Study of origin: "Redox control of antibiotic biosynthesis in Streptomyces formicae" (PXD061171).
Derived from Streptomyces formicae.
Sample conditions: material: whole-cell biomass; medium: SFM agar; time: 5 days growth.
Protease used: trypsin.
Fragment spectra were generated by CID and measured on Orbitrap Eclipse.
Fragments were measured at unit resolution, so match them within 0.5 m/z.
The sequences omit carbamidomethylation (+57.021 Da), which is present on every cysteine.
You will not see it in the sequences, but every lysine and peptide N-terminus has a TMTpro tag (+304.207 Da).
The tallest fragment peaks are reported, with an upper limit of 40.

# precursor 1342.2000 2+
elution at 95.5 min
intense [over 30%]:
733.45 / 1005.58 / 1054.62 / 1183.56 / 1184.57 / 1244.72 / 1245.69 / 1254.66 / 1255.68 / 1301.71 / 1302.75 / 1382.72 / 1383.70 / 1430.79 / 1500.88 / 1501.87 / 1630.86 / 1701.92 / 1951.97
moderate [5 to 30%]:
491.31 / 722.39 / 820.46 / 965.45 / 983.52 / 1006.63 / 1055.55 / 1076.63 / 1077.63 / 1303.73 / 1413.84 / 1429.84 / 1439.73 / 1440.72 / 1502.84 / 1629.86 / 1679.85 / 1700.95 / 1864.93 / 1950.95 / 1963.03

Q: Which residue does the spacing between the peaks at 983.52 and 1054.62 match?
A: It works out to 71.10, which fits alanine (A) (residue mass 71.04).

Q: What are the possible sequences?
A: ADLESYAEAQGPAAGLLAYEALR (firm, 99%)

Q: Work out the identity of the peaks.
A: 491.31: b2; 722.39: y6; 733.45: b4; 820.46: b5; 965.45: b6-H2O; 983.52: b6; 1005.58: y9; 1006.63: y9 isotope; 1054.62: b7; 1055.55: b7 isotope; 1076.63: y10; 1077.63: y10 isotope; 1183.56: b8; 1184.57: b8 isotope; 1244.72: y12; 1254.66: b9; 1255.68: b9 isotope; 1301.71: y13; 1382.72: b10; 1383.70: b10 isotope; 1429.84: y14; 1439.73: b11; 1440.72: b11 isotope; 1500.88: y15; 1629.86: y16; 1700.95: y17; 1950.95: y19

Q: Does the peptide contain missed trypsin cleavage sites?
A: No site was missed.

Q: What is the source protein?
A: Folate-dependent protein for Fe/S cluster synthesis/repair in oxidative stress (KY5_3783c, A0A291QAS6), residues 169 to 191.